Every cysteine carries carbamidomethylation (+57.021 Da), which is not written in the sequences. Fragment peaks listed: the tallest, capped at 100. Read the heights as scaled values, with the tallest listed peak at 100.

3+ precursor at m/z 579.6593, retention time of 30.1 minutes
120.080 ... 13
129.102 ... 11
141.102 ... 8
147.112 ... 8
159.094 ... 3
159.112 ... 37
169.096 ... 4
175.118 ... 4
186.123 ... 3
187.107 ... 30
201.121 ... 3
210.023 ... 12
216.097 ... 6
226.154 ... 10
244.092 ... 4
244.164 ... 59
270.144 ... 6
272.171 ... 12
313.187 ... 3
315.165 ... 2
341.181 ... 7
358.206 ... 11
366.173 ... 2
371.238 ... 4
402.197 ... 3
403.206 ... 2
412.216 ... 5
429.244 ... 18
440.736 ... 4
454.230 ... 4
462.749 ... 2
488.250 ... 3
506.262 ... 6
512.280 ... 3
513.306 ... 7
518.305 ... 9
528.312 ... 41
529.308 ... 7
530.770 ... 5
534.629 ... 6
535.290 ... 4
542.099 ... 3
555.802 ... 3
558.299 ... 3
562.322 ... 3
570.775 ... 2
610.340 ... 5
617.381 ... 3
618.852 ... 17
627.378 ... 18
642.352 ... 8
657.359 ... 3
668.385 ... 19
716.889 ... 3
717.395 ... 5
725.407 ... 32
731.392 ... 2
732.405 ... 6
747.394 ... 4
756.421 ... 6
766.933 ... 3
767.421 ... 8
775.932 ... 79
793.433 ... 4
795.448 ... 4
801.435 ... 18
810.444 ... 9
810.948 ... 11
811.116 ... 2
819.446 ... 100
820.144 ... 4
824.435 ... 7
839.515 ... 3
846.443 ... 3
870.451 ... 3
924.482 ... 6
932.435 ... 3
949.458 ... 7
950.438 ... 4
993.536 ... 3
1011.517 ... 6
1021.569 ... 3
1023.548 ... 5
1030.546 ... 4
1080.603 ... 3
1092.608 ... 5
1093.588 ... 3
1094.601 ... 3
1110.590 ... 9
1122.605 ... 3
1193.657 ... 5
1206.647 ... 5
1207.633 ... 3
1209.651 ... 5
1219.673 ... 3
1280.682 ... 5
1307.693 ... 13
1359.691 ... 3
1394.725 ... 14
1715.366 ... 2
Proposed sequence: VSTNVRPLNEVVANPK
Estimated confidence: very strong, 99%
Precursor mass error: -1.2 ppm
Explained intensity: 66%
Protein: U6 snRNA-specific terminal uridylyltransferase (usip-1, Q23652)
Order taken from the database: P7-N9
Annotated peaks:
y1-H2O 129.10
y1 147.11
a2 159.11
b2-H2O 169.10
b2 187.11
int TN 216.10
y2-H2O 226.15
int NE 244.09
y2 244.16
b3-H2O 270.14
int TNV 315.17
y3-NH3 341.18
y3 358.21
b4 402.20
y4-NH3 412.22
y4 429.24
int PLNE 454.23
y5 528.31
y11-NH3 2+ 610.34
y11 2+ 618.85
y6 627.38
b6 657.36
y12 2+ 668.39
y13-NH3 2+ 716.89
y13-NH3 2+ isotope 717.40
y13 2+ 725.41
b14 2+ 747.39
y7 756.42
y14-H2O 2+ 766.93
y14-NH3 2+ 767.42
y14 2+ 775.93
y15-H2O 2+ 810.44
y15-H2O 2+ isotope 810.95
y15 2+ 819.45
y10 1080.60
b10 1110.59
b11 1209.65
y11-NH3 1219.67

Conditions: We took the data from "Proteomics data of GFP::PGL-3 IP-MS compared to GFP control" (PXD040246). The sample was prepared from Caenorhabditis elegans. Recorded for this sample: material: embryos; treatment: heat stress (26 °C); extract: GFP-Trap immunoprecipitation. Proteolysis was carried out with trypsin. Fragmentation by HCD; spectra measured on Orbitrap Exploris 480.